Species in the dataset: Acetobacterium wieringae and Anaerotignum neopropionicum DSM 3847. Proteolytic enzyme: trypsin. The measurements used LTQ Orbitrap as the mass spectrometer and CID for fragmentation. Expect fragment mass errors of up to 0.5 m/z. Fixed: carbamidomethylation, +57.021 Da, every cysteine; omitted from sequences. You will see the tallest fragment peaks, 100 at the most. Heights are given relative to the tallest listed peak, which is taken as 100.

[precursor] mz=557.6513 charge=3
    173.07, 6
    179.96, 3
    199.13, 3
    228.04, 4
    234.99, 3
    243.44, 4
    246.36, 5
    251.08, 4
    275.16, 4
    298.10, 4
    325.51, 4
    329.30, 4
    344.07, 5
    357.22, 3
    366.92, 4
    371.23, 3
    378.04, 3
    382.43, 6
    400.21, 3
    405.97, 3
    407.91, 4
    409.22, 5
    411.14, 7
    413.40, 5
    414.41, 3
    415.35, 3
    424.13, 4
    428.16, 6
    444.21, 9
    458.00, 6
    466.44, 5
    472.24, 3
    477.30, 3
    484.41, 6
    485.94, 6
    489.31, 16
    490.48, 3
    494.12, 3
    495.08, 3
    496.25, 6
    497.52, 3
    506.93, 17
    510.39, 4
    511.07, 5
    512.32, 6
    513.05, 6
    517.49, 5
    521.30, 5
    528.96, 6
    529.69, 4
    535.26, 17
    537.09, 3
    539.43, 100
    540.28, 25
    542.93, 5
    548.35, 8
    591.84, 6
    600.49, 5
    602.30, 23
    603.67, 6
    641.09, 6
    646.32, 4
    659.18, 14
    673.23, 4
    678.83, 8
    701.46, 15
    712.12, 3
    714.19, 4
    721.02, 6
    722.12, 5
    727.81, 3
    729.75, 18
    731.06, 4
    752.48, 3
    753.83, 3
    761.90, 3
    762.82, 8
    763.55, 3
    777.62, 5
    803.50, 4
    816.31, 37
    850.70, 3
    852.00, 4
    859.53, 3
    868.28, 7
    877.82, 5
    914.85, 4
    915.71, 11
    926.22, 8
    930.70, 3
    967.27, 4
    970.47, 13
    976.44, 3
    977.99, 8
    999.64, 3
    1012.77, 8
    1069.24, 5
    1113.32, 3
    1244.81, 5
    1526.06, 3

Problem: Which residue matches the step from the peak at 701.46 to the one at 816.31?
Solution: gap=114.85; residue=aspartate (D); residue mass=115.03

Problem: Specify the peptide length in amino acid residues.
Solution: A total of 15 residues.

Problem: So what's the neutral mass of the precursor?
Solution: (m/z − 1.00728) × 3 = 1669.932 Da.

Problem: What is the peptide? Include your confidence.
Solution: VLLTMTPVDVINEVK [0.99]

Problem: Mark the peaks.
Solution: 357.22 -> y3-H2O, 489.31 -> y4, 490.48 -> y4 13C, 506.93 -> y9++, 535.26 -> b10++, 602.30 -> y5, 659.18 -> b6, 701.46 -> y6, 729.75 -> y13++, 816.31 -> y7, 915.71 -> y8, 970.47 -> b9

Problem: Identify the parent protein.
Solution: NADH-quinone oxidoreductase subunit NuoF (hndC_1, A0A1F2PMM4, Acetobacterium wieringae), residues 146 to 160 (other genes whose proteins hold it: 1).